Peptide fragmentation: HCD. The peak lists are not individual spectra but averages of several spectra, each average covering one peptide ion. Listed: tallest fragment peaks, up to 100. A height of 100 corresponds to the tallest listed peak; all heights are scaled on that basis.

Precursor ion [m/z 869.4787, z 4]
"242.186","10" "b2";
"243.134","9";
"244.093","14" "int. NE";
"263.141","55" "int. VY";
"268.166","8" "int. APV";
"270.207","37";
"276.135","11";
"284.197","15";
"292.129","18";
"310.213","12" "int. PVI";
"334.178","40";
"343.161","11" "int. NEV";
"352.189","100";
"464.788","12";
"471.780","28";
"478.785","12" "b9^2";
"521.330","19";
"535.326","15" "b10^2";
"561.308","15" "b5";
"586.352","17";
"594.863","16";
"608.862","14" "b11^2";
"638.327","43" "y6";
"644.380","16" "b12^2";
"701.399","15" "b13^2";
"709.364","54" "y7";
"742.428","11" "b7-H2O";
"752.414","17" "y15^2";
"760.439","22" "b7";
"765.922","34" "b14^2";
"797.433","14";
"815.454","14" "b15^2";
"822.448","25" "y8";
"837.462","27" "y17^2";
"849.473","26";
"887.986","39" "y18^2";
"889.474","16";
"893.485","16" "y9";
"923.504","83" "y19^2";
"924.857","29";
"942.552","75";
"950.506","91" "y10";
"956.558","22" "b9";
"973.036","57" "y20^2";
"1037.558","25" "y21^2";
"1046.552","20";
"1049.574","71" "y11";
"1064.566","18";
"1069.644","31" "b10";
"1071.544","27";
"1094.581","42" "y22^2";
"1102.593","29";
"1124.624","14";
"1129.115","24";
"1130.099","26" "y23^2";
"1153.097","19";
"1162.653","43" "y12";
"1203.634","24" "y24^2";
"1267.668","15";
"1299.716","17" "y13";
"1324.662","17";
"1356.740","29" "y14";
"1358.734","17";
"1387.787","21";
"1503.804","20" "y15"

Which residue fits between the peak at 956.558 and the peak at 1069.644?
Subtraction gives 113.086, which matches the residue mass of leucine or isoleucine (L/I) (113.084).

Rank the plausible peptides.
#1 KLSTMKAPVIFANEVATGLFGHLVGAIAGGSVYR (prob. 99%)

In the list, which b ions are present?
b2, b5, b7, b9, b10, b11, b12, b13, b14 and b15.

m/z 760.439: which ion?
That's b7 at m/z 760.439, in other words the first 7 residues (KLSTMKA), charge 1+.